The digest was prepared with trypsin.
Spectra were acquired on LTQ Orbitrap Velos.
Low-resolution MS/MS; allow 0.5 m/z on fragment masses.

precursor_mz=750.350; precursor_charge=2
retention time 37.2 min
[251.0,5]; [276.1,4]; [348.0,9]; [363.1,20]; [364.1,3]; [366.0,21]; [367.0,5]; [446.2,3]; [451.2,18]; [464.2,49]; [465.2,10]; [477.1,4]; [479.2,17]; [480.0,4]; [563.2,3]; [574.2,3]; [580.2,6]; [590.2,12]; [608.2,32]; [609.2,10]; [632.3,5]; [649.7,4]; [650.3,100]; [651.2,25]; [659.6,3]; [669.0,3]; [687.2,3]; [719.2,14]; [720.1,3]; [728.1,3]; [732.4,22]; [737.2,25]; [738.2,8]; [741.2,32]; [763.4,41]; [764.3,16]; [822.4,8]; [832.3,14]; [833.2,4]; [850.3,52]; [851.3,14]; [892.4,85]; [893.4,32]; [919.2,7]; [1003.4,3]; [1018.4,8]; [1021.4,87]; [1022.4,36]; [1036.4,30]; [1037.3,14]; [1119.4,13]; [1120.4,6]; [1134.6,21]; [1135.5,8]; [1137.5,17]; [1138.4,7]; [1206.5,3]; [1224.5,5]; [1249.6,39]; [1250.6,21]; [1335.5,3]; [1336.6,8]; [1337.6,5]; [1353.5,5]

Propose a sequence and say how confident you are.
YSDLEEIWTSEK (99%)

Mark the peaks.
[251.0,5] [b2]; [276.1,4] [y2]; [348.0,9] [b3-H2O]; [363.1,20] [y3]; [364.1,3] [y3 isotope]; [366.0,21] [b3]; [367.0,5] [b3 isotope]; [446.2,3] [y4-H2O]; [451.2,18] [a4]; [464.2,49] [y4]; [465.2,10] [y4 isotope]; [477.1,4] [none]; [479.2,17] [b4]; [480.0,4] [b4 isotope]; [563.2,3] [none]; [574.2,3] [none]; [580.2,6] [a5]; [590.2,12] [b5-H2O]; [608.2,32] [b5]; [609.2,10] [b5 isotope]; [632.3,5] [y5-H2O]; [649.7,4] [none]; [650.3,100] [y5]; [651.2,25] [y5 isotope]; [659.6,3] [none]; [669.0,3] [y11++]; [687.2,3] [none]; [719.2,14] [b6-H2O]; [720.1,3] [b6-H2O isotope]; [728.1,3] [none]; [732.4,22] [none]; [737.2,25] [b6]; [738.2,8] [b6 isotope]; [741.2,32] [precursor-H2O++]; [763.4,41] [y6]; [764.3,16] [y6 isotope]; [822.4,8] [a7]; [832.3,14] [b7-H2O]; [833.2,4] [b7-H2O isotope]; [850.3,52] [b7]; [851.3,14] [b7 isotope]; [892.4,85] [y7]; [893.4,32] [y7 isotope]; [919.2,7] [none]; [1003.4,3] [y8-H2O]; [1018.4,8] [b8-H2O]; [1021.4,87] [y8]; [1022.4,36] [y8 isotope]; [1036.4,30] [b8]; [1037.3,14] [b8 isotope]; [1119.4,13] [b9-H2O]; [1120.4,6] [b9-H2O isotope]; [1134.6,21] [y9]; [1135.5,8] [y9 isotope]; [1137.5,17] [b9]; [1138.4,7] [b9 isotope]; [1206.5,3] [b10-H2O]; [1224.5,5] [b10]; [1249.6,39] [y10]; [1250.6,21] [y10 isotope]; [1335.5,3] [b11-H2O]; [1336.6,8] [y11]; [1337.6,5] [y11 isotope]; [1353.5,5] [b11]